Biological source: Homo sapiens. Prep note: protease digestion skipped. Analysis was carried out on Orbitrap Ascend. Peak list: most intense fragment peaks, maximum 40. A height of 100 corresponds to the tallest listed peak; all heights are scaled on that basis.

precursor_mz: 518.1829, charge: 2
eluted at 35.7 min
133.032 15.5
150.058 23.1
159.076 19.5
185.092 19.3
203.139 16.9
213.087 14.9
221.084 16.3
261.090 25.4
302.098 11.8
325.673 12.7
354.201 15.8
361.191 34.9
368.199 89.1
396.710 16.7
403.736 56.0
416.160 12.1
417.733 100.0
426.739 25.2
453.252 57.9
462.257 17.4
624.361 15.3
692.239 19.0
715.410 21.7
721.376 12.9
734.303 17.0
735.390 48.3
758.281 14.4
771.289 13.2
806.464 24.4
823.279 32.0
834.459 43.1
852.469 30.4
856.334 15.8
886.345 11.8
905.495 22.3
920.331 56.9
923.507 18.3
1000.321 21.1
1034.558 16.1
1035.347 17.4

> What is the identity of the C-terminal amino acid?
Methionine, written M.

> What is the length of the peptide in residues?
Residues: 8.

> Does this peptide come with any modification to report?
Yes, oxidation on M4.

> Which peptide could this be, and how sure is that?
DPMM[+15.9949]EHEM
Estimated probability: 0.95

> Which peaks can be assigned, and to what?
920.331 = y7; 823.279 = y6; 261.090 = y2-H2O; 150.058 = y1; 185.092 = a2; 692.239 = y5; 856.334 = y7-CH4SO; 213.087 = b2; 416.160 = y3
Probable co-eluting peptide: LAHREQVAL, charge 2, m/z 518.80; its peaks: 203.139 = y2; 715.410 = y6; 735.390 = b6; 834.459 = b7; 852.469 = y7; 905.495 = b8; 923.507 = y8